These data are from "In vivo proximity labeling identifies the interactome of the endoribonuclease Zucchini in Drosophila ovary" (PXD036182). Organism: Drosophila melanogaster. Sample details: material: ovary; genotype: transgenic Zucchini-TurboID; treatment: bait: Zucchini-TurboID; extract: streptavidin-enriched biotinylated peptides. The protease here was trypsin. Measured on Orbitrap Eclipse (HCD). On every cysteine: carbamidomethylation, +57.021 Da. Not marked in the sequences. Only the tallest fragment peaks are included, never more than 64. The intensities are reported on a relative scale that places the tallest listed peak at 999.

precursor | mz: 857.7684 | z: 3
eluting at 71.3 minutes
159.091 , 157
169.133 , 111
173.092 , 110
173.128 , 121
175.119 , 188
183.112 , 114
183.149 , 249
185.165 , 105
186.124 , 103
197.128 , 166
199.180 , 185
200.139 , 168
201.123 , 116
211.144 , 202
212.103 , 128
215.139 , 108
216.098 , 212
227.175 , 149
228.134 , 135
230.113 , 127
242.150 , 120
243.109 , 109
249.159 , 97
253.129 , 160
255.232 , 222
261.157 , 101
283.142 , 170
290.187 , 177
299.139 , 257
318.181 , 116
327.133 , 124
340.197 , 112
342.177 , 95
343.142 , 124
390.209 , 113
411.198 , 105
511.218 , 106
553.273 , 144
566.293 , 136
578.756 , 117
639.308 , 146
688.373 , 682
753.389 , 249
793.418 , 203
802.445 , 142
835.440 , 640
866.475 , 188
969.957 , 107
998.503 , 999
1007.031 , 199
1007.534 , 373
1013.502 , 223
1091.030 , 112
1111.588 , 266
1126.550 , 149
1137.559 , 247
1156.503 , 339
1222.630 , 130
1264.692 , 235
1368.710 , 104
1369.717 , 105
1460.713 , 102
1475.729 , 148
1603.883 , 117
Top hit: YYTTIVNQLSNYIYFGTNIQR, probability 90%
Modifications: none
Formula: C119H175N29O35
Calculated mass: 2570.2805 Da
Share of listed intensity explained: 30%
Source protein: Drop dead (drd, Q8IR42)
Protein positions: 578-598
Taxon: Drosophila melanogaster
Neutral mass: 2570.283 Da
Residues whose order the peaks leave open: T3-L9, S10-Y12, G16-Q20
Interpreted peaks: 175.119 y1, 688.373 y6, 835.440 y7, 998.503 y8, 1111.588 y9, 1475.729 y12, 327.133 b2, 1460.713 b12, 511.218 b4-H2O, 299.139 a2, 342.177 int VNQ